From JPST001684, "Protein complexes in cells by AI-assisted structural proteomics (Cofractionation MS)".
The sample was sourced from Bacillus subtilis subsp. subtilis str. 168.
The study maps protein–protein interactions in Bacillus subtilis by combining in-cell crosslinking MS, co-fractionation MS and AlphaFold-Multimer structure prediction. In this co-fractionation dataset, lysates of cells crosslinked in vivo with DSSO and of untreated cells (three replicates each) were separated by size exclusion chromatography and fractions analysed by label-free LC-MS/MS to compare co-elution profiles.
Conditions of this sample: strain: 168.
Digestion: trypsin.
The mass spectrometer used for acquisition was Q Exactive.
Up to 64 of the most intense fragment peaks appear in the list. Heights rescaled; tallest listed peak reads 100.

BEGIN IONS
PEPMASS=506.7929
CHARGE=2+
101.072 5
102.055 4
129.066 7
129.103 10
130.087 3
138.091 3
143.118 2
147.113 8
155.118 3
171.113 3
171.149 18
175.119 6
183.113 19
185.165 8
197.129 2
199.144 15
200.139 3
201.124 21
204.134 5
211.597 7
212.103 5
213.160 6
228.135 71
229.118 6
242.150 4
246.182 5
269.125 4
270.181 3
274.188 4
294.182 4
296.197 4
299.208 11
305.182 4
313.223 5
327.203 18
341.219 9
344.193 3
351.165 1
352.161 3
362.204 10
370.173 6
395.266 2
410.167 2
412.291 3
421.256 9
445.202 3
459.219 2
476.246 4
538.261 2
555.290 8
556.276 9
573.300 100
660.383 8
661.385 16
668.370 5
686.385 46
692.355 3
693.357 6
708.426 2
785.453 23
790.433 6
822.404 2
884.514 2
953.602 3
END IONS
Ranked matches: {"GAVVLPNGTGK": "almost certain, 99%"}
Intensity explained: 71% | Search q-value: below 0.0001 | Protein: Large ribosomal subunit protein uL1 (rplA, Q06797) | Position in protein: 61-71 | Organism: Bacillus subtilis | Residues whose order the peaks leave open: G1-A2
Annotated peaks: 573.300 [y(6)], 228.135 [b(3)], 686.385 [y(7)], 785.453 [y(8)], 327.203 [b(4)], 171.149 [int. VV-CO], 199.144 [int. VV], 299.208 [a(4)], 129.103 [y(1)-H2O], 362.204 [y(4)], 556.276 [y(6)-NH3], 555.290 [y(6)-H2O], 185.165 [int. VL-CO], 147.113 [y(1)], 129.066 [b(2)], 370.173 [int. PNGT], 213.160 [int. VL], 101.072 [a(2)], 204.134 [y(2)], 212.103 [int. PN], 668.370 [y(7)-H2O], 476.246 [y(5)], 305.182 [y(3)], 269.125 [int. PNG], 200.139 [a(3)], 130.087 [y(1)-NH3], 344.193 [y(4)-H2O], 270.181 [int. AVV], 171.113 [int. AV], 884.514 [y(9)], 459.219 [y(5)-NH3], 143.118 [int. AV-CO]